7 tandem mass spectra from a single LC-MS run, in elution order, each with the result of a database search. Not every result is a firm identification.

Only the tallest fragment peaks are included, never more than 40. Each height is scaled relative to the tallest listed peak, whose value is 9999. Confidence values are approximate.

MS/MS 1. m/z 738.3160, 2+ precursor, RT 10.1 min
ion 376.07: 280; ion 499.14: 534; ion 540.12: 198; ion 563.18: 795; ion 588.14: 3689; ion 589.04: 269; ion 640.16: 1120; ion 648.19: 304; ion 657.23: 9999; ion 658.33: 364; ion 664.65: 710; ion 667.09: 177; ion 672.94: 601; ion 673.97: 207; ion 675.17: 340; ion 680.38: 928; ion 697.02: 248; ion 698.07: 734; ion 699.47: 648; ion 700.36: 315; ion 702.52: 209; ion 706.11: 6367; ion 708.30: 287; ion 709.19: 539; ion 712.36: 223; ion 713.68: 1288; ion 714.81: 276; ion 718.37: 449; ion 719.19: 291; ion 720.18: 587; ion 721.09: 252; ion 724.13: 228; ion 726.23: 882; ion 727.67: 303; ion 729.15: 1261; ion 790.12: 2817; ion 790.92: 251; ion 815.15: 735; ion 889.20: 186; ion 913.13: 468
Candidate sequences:
#1 (tmt)-M(ox)ADTGS(ph)PGMQR, probability 0.85
#2 (tmt)-M(ox)ADT(ph)GSPGMQR, probability 0.05
PTMs: a TMT 6/10/11-plex tag on the N-terminus, oxidation on M1 and phosphorylation on S6 | Formula: C52[13C]4H96N16[15N]O23PS2 | Calculated mass: 1474.6149 Da | Matched intensity: 51% | Protein match: Kinesin-like protein KIF1B (Kif1b, Q60575)
Matched peaks (best match):
588.14: y5
913.13: y8
563.18: b3
657.23: y6-H3PO4
815.15: y8-H3PO4
790.12: b6-H3PO4
729.15: parent-H2O(2+)
589.04: y5 isotope
658.33: y6-H3PO4 isotope

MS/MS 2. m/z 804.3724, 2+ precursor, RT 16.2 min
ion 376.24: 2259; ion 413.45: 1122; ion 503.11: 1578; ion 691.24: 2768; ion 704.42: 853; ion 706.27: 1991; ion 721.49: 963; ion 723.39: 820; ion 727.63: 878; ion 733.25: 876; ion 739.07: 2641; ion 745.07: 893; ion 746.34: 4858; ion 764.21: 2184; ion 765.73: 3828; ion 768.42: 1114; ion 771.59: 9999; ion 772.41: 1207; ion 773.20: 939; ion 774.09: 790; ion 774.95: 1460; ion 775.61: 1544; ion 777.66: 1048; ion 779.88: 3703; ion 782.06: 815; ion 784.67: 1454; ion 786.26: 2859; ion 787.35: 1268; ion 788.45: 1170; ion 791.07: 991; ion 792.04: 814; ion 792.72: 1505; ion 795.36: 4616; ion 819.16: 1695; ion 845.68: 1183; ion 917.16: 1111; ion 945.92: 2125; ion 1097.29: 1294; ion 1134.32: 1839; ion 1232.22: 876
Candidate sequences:
#1 (tmt)-NS(ph)YQDAEDK(tmt), probability 0.98
PTMs: a TMT 6/10/11-plex tag on the N-terminus, phosphorylation on S2 and a TMT 6/10/11-plex tag on K9 | Formula: C59[13C]8H105N14[15N]2O27P | Calculated mass: 1606.7282 Da | Matched intensity: 23% | Protein match: Caldesmon 1 (Cald1, E9QA15)
Matched peaks:
376.24: y1
691.24: y4
1097.29: y7
917.16: b5
1232.22: b8
704.42: b4-H3PO4
819.16: b5-H3PO4
1134.32: b8-H3PO4
795.36: parent-H2O(2+)

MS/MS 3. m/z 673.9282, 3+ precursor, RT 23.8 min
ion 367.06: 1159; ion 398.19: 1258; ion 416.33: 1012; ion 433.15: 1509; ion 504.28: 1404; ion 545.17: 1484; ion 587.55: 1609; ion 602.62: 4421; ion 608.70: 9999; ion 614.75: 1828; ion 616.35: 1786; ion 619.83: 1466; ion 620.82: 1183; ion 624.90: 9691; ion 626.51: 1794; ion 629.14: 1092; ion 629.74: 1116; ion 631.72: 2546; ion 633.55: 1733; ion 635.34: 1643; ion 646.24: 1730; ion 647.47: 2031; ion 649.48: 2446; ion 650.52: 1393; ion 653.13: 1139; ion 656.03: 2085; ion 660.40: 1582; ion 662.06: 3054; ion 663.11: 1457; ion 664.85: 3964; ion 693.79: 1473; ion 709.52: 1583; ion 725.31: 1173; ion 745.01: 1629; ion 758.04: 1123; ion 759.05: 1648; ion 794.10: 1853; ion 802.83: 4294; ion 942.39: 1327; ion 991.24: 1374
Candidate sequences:
#1 (ac)-SQSASMSC(cam)C(cam)PGAANGS(ph)LGR, probability 0.70
#2 (ac)-SQSASMS(ph)C(cam)C(cam)PGAANGSLGR, probability 0.15
#3 none of these, probability 0.15
Protein match: Epidermal growth factor receptor kinase substrate 8-like protein 2 (Eps8l2, Q99K30)
Matched peaks (best match):
693.79: y13(2+)
802.83: y15(2+)
416.33: b4
398.19: b4-H2O
624.90: b12-H2O(2+)
660.40: b13-H2O(2+)

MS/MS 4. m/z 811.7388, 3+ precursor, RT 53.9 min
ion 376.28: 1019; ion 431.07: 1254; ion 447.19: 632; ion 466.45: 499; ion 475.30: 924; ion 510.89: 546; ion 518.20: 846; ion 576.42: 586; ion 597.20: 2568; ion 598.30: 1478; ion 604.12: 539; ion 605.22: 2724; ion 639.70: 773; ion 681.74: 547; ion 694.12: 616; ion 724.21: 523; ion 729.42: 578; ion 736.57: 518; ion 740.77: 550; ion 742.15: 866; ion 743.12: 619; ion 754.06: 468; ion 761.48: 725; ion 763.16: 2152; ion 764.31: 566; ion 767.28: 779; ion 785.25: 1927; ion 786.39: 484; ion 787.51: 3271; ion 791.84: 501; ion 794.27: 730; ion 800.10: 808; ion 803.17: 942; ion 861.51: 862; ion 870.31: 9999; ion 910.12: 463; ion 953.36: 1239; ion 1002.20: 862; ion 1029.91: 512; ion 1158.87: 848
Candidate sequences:
#1 (tmt)-SNPSPPS(ph)AAMGSAVQHSAAK(tmt), probability 0.70
#2 (tmt)-SNPS(ph)PPSAAMGSAVQHSAAK(tmt), probability 0.20
#3 (tmt)-SNPSPPSAAMGS(ph)AVQHSAAK(tmt), probability 0.05
Protein match: Nuclear pore complex protein Nup214 (Nup214, Q80U93)
Matched peaks (best match):
376.28: y1
447.19: y2
518.20: y3
605.22: y4
742.15: y5
870.31: y6
729.42: y13(2+)
861.51: y15(2+)
953.36: y17(2+)
1002.20: y18(2+)
431.07: b2
597.20: b4-H2O
475.30: b8-H3PO4(2+)
576.42: b10-H3PO4(2+)

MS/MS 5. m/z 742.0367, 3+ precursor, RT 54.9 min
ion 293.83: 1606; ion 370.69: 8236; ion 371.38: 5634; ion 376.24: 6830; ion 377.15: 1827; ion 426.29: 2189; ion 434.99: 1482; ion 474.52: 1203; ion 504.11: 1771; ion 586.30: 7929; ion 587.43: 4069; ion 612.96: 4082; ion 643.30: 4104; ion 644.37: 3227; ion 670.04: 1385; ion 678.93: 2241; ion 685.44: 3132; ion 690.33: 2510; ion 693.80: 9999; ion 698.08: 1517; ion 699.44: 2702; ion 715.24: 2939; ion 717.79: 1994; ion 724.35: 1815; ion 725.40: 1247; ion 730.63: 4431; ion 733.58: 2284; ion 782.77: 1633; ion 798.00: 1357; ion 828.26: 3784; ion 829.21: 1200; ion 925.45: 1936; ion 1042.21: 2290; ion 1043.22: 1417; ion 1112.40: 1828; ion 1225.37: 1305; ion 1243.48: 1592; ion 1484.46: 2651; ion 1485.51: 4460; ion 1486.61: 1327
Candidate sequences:
#1 (tmt)-SQS(ph)GEDESLNQPGPIK(tmt), probability 0.55
#2 (tmt)-S(ph)QSGEDESLNQPGPIK(tmt), probability 0.20
#3 (tmt)-SQSGEDES(ph)LNQPGPIK(tmt), probability 0.15
Protein match: Peroxisomal ATPase PEX1 (Pex1, Q5BL07)
Matched peaks (best match):
376.24: y1
586.30: y3
293.83: y3(2+)
643.30: y4
370.69: y5(2+)
434.99: y6(2+)
1042.21: b7
678.93: b10(2+)
1484.46: b11
798.00: y13-H2O(2+)
1225.37: b9-NH3
612.96: b9-H2O(2+)
693.80: b11-H3PO4(2+)
377.15: y1 isotope
587.43: y3 isotope
1043.22: b7 isotope

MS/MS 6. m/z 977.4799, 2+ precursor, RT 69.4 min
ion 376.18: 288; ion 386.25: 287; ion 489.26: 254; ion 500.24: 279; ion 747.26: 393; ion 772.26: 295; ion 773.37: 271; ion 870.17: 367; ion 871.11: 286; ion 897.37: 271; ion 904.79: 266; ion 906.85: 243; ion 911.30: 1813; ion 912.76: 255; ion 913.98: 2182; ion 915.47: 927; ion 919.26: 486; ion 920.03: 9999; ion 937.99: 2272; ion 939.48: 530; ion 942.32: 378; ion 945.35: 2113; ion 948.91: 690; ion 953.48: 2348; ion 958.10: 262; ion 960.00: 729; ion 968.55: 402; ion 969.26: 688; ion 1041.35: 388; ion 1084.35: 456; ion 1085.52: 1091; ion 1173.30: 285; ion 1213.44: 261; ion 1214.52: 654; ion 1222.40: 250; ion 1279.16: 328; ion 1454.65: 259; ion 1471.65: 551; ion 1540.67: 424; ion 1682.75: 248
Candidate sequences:
#1 (tmt)-S(ph)SQEEGIGNNEVILR, probability 0.45
#2 (tmt)-SS(ph)QEEGIGNNEVILR, probability 0.45
Protein match: Apolipoprotein N (Apon, G3X9D6)
Matched peaks (best match):
500.24: y4
870.17: b5
1454.65: b11
897.37: y8-NH3
1540.67: y14-NH3
386.25: b2-H3PO4
772.26: b5-H3PO4
942.32: b7-H3PO4
968.55: parent-H2O(2+)

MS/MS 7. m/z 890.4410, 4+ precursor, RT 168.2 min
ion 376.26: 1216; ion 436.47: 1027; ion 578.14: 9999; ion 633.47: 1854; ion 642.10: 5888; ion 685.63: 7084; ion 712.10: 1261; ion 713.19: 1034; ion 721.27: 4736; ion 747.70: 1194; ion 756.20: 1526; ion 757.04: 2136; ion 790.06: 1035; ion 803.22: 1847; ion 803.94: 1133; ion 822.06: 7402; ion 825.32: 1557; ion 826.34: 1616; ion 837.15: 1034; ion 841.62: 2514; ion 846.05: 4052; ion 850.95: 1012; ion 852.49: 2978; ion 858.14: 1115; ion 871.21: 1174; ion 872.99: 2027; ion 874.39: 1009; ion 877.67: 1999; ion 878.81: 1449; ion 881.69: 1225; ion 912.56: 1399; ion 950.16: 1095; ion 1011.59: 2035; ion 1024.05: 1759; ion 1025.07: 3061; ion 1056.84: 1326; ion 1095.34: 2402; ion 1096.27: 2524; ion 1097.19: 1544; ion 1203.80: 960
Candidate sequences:
#1 (ac)-ADEVALALQAAGS(ph)PSAAAAMEAASQPADEPLRK(tmt), probability 0.75
#2 (ac)-ADEVALALQAAGSPS(ph)AAAAMEAASQPADEPLRK(tmt), probability 0.15
Protein match: NAD-dependent protein deacetylase sirtuin-1 (Sirt1, Q923E4)
Matched peaks (best match):
376.26: y1
871.21: y5
578.14: y8(2+)
642.10: y9(2+)
721.27: y11(2+)
756.20: y12(2+)
1203.80: y21(2+)
803.22: y21(3+)
822.06: y22(3+)
712.10: b7
825.32: b8
1095.34: b11 or b23(2+)

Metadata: The material is from Mus musculus. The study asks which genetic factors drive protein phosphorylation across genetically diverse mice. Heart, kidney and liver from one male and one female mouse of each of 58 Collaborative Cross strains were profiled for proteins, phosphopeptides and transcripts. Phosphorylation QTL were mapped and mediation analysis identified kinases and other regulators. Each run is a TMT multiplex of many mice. Conditions of this sample: strain: Collaborative Cross strains (mixed in multiplex); material: liver; treatment: fasted 6 hours; extract: Fe-NTA phosphopeptide enrichment; multiplexed samples: male and female mice of 58 Collaborative Cross strains plus pooled reference. Proteolytic enzyme: trypsin. Spectra were acquired by CID fragmentation. Fragment masses are of low resolution, good to about 0.5 m/z.